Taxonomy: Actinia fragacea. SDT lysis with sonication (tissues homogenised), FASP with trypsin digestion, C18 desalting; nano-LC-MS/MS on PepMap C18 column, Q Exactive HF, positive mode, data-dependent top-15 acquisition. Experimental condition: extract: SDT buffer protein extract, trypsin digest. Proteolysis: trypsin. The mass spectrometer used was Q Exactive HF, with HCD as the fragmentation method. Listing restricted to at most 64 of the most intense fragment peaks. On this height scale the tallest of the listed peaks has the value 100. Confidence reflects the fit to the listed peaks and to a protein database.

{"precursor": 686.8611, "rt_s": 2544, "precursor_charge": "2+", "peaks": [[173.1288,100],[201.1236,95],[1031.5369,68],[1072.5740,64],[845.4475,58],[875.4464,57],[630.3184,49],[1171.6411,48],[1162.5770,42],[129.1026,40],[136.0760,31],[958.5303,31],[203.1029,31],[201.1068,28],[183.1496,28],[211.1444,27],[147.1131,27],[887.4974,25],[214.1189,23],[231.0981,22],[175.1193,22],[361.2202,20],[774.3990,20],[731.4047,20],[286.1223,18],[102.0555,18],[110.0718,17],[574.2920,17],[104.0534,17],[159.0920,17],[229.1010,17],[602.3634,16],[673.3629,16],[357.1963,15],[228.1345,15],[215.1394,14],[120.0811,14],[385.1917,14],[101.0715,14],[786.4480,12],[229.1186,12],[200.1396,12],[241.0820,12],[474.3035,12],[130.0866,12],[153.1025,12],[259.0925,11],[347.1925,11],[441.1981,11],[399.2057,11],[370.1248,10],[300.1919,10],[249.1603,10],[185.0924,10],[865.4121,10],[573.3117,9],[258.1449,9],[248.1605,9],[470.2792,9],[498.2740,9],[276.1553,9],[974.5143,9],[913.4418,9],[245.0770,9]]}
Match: LPMGVTAENLAEK
Confidence in the match: 0.99
Chemical formula: C59H101N15O20S
Calculated mass: 1371.7068 Da
Error: +0.6 ppm
Intensity explained: 35%
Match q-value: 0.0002
Order taken from the database: A7-N9
Annotation:
102.0555	immonium E
104.0534	immonium M
129.1026	y1-H2O
130.0866	y1-NH3
147.1131	y1
183.1496	a2
211.1444	b2
258.1449	y2-H2O
276.1553	y2
286.1223	int(PMG)
347.1925	y3
385.1917	int(PMGV)
399.2057	b4
470.2792	a5
498.2740	b5
630.3184	y12²⁺
774.3990	y7
875.4464	y8
913.4418	b9
974.5143	y9
1031.5369	y10
1162.5770	y11